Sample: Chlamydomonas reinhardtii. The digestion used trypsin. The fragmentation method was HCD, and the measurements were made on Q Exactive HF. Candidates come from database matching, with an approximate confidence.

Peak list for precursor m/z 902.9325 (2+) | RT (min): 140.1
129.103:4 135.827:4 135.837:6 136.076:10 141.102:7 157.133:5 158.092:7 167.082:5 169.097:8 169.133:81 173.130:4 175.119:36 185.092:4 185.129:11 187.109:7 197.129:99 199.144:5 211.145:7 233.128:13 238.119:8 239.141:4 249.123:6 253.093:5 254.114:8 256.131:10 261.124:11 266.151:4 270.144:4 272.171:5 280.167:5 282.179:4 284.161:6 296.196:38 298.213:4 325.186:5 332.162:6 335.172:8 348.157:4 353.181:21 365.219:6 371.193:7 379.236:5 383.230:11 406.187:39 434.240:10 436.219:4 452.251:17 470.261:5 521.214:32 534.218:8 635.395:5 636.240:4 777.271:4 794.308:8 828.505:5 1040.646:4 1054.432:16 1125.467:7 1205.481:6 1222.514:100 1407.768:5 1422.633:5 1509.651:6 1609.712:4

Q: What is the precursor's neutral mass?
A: 1803.850 Da. Working: subtract the proton mass 1.00728 from the m/z, then multiply by 2.

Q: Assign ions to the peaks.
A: 1222.514 is y11+; 197.129 is b2+; 169.133 is a2+; 406.187 is y3+; 296.196 is b3+; 175.119 is y1+; 521.214 is y4+; 452.251 is b5-H2O+; 1054.432 is y9+; 233.128 is int. PY-CO; 383.230 is b4+; 261.124 is int. PY; 136.076 is immonium Y; 169.097 is int. PA; 794.308 is y7+; 534.218 is int. PYSAD; 158.092 is y1-NH3+; 1125.467 is y10+; 187.109 is int. VS; 211.145 is int. IP; 141.102 is int. PA-CO; 1205.481 is y11-NH3+; 365.219 is b4-H2O+; 1509.651 is y14+; 332.162 is int. APY; 1422.633 is y13+; 379.236 is int. IPAP; 470.261 is b5+; 199.144 is int. VV; 266.151 is int. PAP; 348.157 is int. PYS; 636.240 is y5+

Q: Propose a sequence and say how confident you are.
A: PVVSSIPAPYSADDC(+57.02)AR (0.99)

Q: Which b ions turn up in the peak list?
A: b2, b3, b4 and b5.

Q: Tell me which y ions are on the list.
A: y1, y3, y4, y5, y7, y9, y10, y11, y13 and y14.

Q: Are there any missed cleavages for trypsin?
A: Count: 0.